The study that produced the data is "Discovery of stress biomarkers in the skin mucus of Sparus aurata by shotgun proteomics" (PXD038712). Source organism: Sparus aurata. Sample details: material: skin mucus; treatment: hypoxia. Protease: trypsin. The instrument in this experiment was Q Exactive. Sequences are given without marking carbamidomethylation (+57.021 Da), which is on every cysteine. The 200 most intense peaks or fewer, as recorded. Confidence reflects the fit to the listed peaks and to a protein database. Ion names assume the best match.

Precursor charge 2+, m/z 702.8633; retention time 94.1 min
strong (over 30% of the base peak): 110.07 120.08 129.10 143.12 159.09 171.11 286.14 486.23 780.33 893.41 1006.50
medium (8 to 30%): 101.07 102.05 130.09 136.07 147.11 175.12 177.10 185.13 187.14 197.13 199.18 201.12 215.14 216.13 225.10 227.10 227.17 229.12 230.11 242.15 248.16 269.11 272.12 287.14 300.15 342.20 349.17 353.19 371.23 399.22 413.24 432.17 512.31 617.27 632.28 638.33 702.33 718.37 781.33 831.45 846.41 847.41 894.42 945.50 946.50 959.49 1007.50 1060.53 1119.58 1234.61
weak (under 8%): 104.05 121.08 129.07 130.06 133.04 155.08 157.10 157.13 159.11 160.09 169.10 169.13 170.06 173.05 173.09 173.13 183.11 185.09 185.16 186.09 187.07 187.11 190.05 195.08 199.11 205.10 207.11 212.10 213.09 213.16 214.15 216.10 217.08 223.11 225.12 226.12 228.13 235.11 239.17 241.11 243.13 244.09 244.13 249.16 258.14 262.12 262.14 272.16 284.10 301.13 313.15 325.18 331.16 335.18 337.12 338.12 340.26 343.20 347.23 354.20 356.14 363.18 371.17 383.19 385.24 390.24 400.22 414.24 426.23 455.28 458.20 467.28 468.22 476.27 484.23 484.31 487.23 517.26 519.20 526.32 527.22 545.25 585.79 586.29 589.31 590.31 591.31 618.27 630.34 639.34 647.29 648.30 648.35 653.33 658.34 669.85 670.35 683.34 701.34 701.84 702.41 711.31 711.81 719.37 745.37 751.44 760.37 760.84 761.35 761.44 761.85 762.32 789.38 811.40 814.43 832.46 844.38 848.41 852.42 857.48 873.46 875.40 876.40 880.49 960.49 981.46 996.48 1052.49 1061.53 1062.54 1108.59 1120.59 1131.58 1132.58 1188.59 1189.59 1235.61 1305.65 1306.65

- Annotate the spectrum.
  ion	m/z
y2 +KD	262.14
y3 +S	349.17
y4 +H	486.23
y5 +M	617.27
y6 +Y	780.33
y7 +L	893.41
y8 +L	1006.50
y9 +L	1119.58
y10 +D	1234.61
y11 +A	1305.65
y11^2	653.33
b2 +VA	171.11
b3 +D	286.14
b4 +L	399.22
b5 +L	512.31
y2-H2O	244.13
y3-H2O	331.16
y4-H2O	468.22
y6-H2O	762.32
y7-H2O	875.40
a2	143.12
a3	258.14
a4	371.23
a5	484.31
int. ADL	300.15
int. HSK-H2O	335.18
int. MHS-H2O	338.12
int. LLL	340.26
int. DLL	342.20
int. HSK	353.19
int. MHS	356.14
int. LLY	390.24
int. ADLL	413.24
int. YMH	432.17
int. DLLL	455.28
int. MHSK	484.23
int. YMHS	519.20
int. LYMH	545.25
immonium M	104.05
immonium H	110.07
immonium Y	136.07
b3 iso1	287.14
b4 iso1	400.22
int. ADLL iso1	414.24
y4 iso1	487.23
y5 iso1	618.27
y6 iso1	781.33
y7-H2O iso1	876.40
y7 iso1	894.42
y8 iso1	1007.50
y9 iso1	1120.59
y10 iso1	1235.61
y11 iso1	1306.65

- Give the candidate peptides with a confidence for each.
  VADLLLYMHSKD, probability 99%

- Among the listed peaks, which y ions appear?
  y2, y3, y4, y5, y6, y7, y8, y9, y10 and y11.

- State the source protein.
  Glyceraldehyde-3-phosphate dehydrogenase (GAPDHS, A0A671WFH9), residues 324 to 335.

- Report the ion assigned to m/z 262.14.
  m/z 262.14 corresponds to y2, i.e. the last 2 residues (KD), charge 1+.